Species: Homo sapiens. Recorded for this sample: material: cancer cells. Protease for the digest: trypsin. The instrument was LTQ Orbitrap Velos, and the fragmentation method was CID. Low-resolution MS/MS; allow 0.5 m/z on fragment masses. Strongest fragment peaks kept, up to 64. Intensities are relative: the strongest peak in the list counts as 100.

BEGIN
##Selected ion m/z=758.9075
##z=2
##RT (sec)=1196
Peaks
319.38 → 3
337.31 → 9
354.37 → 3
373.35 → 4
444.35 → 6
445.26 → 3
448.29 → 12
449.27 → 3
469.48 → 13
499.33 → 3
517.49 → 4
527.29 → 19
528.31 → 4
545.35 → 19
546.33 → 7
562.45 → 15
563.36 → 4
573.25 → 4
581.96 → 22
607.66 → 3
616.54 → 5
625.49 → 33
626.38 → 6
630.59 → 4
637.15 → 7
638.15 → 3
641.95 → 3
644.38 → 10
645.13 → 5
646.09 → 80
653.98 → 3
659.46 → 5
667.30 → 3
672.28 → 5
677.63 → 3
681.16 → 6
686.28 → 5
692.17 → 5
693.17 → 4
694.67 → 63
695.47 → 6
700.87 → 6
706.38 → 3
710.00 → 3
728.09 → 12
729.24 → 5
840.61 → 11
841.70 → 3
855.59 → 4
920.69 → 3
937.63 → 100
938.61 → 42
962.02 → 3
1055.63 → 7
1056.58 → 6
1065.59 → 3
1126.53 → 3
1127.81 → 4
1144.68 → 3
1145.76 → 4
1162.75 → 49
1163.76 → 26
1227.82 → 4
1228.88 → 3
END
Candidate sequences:
1. EPKPQPPVAEATPR	99%
PTMs: none
Chemical formula: C67H109N19O21
Theoretical neutral mass: 1515.8045 Da
Explained intensity: 67%
Source protein: Septin-9 (SEPTIN9, Q9UHD8)
Position in protein: 224-237
Taxon: Homo sapiens
Observed mass: 1515.800 Da
Termini: one end was not made by the enzyme
Stretches of unproven order: P7-V8, A9-E10, T12-R14
Marked peaks:
373.35 → y3
444.35 → y4
644.38 → y6
840.61 → y8
937.63 → y9
469.48 → y9^2
1065.59 → y10
1162.75 → y11
581.96 → y11^2
646.09 → y12^2
694.67 → y13^2
677.63 → b6
1145.76 → y11-NH3
337.31 → b3-H2O
562.45 → b5-H2O
659.46 → b6-H2O
855.59 → b8-H2O
1055.63 → b10-H2O
1127.81 → b11-NH3
1227.82 → b12-H2O
841.70 → y8 13C
938.61 → y9 13C
1163.76 → y11 13C
1228.88 → b12-H2O 13C